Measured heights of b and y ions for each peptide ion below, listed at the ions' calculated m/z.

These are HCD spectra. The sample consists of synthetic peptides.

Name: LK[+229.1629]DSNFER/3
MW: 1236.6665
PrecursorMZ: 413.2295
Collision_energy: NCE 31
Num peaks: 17
175.119 62 y1+
226.119 5 y3++
236.178 8 b2++
283.140 2 y4++
293.692 14 b3++
304.162 33 y2+
326.656 1 y5++
337.208 3 b4++
451.230 82 y3+
471.349 54 b2+
562.799 100 y7++
565.273 81 y4+
586.376 31 b3+
652.305 55 y5+
673.408 8 b4+
767.332 73 y6+
787.451 2 b5+

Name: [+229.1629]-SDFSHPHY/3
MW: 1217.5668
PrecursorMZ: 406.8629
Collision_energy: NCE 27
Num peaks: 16
182.081 50 y1+
277.130 13 y4++
317.202 4 b1+
319.140 26 y2+
320.646 4 y5++
394.180 13 y6++
402.198 23 b5++
416.193 51 y3+
432.229 100 b2+
519.254 25 b7++
553.252 4 y4+
579.298 40 b3+
640.284 11 y5+
666.330 71 b4+
787.352 3 y6+
803.389 34 b5+

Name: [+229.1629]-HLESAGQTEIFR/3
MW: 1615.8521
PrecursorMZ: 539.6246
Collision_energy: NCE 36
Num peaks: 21
175.119 40 y1+
184.118 7 b1++
240.660 7 b2++
305.182 21 b3++
322.187 14 y2+
348.698 50 b4++
367.229 100 b1+
435.271 32 y3+
480.313 45 b2+
527.280 6 b8++
564.314 35 y4+
609.356 40 b3+
665.362 79 y5+
696.388 34 b4+
767.425 18 b5+
793.420 19 y6+
824.446 24 b6+
850.442 70 y7+
921.479 36 y8+
952.505 8 b7+
1008.511 20 y9+

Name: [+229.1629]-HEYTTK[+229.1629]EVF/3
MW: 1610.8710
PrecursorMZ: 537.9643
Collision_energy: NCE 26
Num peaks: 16
166.086 12 y1+
248.639 5 b2++
265.155 8 y2+
330.171 19 b3++
367.229 8 b1+
380.695 14 b4++
431.219 3 b5++
496.272 20 b2+
609.848 34 b6++
659.335 12 b3+
674.369 100 b7++
723.903 25 b8++
751.455 9 y4+
760.383 6 b4+
852.503 12 y5+
953.551 8 y6+

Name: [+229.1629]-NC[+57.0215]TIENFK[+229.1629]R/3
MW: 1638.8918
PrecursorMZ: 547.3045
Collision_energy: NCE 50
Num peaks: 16
175.119 100 y1+
266.692 3 y2++
344.213 83 b1+
397.248 8 y4++
504.244 74 b2+
518.311 2 y6++
532.377 3 y2+
605.291 65 b3+
718.376 17 b4+
793.488 5 y4+
847.418 15 b5+
922.531 5 y5+
961.461 8 b6+
1035.615 5 y6+
1108.529 2 b7+
1136.662 2 y7+

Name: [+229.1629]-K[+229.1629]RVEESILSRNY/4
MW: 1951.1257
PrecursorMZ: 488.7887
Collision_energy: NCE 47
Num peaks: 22
182.081 28 y1+
248.515 23 b2+++
294.218 18 b1++
296.124 18 y2+
324.552 33 b4+++
367.566 32 b5+++
372.268 23 b2++
396.576 34 b6+++
421.802 5 b3++
434.271 7 b7+++
452.225 8 y3+
486.324 30 b4++
500.977 7 b9+++
539.257 100 y4+
550.845 66 b5++
587.428 8 b1+
594.361 66 b6++
650.903 14 b7++
652.341 88 y5+
707.445 6 b8++
765.425 11 y6+
852.457 10 y7+

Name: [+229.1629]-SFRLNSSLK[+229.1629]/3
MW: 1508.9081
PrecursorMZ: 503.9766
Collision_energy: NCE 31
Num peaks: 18
245.184 6 y2++
310.690 31 b3++
317.202 8 b1+
367.232 3 b4++
376.276 100 y1+
424.253 11 b5++
464.271 11 b2+
467.769 14 b6++
489.360 69 y2+
511.285 14 b7++
567.827 11 b8++
576.392 44 y3+
597.364 14 y8++
663.424 33 y4+
733.456 3 b4+
777.467 14 y5+
890.551 11 y6+
1134.647 3 b8+

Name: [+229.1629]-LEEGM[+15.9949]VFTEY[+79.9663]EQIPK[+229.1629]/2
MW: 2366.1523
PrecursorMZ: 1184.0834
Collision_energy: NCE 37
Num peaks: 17
343.254 10 b1+
376.276 11 y1+
472.297 12 b2+
473.328 100 y2+
586.413 8 y3+
601.339 10 b3+
658.361 8 b4+
714.471 2 y4+
805.396 6 b5+
843.514 2 y5+
904.465 5 b6+
1051.533 3 b7+
1086.543 2 y6+
1152.581 7 b8+
1215.586 1 y7+
1463.702 1 y9+
1781.754 1 b12+

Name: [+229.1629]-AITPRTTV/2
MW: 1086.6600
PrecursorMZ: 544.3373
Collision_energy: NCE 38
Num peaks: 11
118.086 7 y1+
219.134 25 y2+
301.207 38 b1+
384.750 49 b5++
414.291 40 b2+
435.274 6 b6++
485.798 23 b7++
515.339 100 b3+
573.336 21 y5+
674.383 18 y6+
787.467 31 y7+

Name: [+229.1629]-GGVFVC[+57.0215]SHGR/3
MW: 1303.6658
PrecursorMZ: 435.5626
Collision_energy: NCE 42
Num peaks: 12
175.119 29 y1+
185.103 7 y3++
232.140 17 y2+
287.192 4 b1+
344.213 43 b2+
369.199 10 y3+
443.282 100 b3+
456.231 23 y4+
590.350 45 b4+
616.262 31 y5+
689.418 3 b5+
715.330 8 y6+

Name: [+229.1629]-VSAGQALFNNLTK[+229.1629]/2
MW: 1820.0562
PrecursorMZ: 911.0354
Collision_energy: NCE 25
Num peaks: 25
329.239 100 b1+
376.276 88 y1+
416.271 24 b2+
477.323 52 y2+
487.308 48 b3+
544.329 25 b4+
590.407 19 y3+
672.388 49 b5+
704.450 23 y4+
743.425 66 b6+
746.920 15 y12++
818.493 46 y5+
856.509 70 b7+
965.562 69 y6+
1003.577 40 b8+
1078.646 47 y7+
1117.620 18 b9+
1149.683 43 y8+
1231.663 23 b10+
1277.741 13 y9+
1334.763 41 y10+
1344.747 28 b11+
1405.800 19 y11+
1445.795 28 b12+
1492.832 63 y12+

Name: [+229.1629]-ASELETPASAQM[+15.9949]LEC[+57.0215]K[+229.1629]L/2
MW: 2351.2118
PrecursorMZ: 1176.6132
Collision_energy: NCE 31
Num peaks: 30
301.207 15 b1+
388.239 8 b2+
489.360 10 y2+
517.282 33 b3+
630.366 28 b4+
649.390 27 y3+
746.889 7 y11++
759.409 76 b5+
778.433 14 y4+
797.413 3 y12++
860.456 100 b6+
891.517 13 y5+
957.509 2 b7+
1028.546 17 b8+
1038.552 7 y6+
1111.066 23 b16++
1115.578 14 b9+
1166.611 7 y7+
1186.615 12 b10+
1237.648 8 y8+
1314.674 10 b11+
1324.680 10 y9+
1395.717 3 y10+
1461.709 3 b12+
1492.770 42 y11+
1574.793 3 b13+
1593.818 13 y12+
1703.836 4 b14+
1722.860 5 y13+
1835.944 3 y14+

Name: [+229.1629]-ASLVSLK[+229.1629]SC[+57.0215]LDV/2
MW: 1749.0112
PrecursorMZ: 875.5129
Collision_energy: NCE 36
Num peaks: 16
301.207 63 b1+
346.197 11 y3+
388.239 52 b2+
501.323 86 b3+
579.387 46 b7++
600.392 70 b4+
622.903 19 b8++
681.897 45 y10++
687.424 36 b5+
702.918 44 b9++
759.460 24 b10++
800.508 13 b6+
816.973 100 b11++
950.518 20 y6+
1150.634 30 y8+
1249.702 16 y9+